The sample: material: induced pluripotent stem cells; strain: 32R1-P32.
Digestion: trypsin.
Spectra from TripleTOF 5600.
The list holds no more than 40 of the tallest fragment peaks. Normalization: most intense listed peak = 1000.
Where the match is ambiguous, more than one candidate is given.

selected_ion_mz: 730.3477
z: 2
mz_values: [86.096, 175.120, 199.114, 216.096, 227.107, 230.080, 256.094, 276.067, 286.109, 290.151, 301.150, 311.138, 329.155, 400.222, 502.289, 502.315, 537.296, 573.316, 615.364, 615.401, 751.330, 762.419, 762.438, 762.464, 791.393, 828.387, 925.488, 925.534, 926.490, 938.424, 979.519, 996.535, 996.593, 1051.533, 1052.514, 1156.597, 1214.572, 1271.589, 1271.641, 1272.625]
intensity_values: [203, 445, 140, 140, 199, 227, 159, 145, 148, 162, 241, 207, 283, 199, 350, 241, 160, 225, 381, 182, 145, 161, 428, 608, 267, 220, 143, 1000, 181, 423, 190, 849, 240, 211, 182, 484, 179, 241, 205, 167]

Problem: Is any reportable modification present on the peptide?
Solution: The answer is yes: carbamidomethylation on C4.

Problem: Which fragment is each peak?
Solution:
mz,ion
86.096,immonium L/I
502.289,y4
537.296,internal YFIL
615.364,y5
762.438,y6
925.488,y7
979.519,y8-NH3
996.535,y8
1271.589,y10

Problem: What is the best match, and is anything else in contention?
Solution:
#1 TSDC[Carbamidomethyl]AYFILVDR (99%)

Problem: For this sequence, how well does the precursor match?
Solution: Referenced to the computed m/z of 730.3479, the error is -0.3 ppm.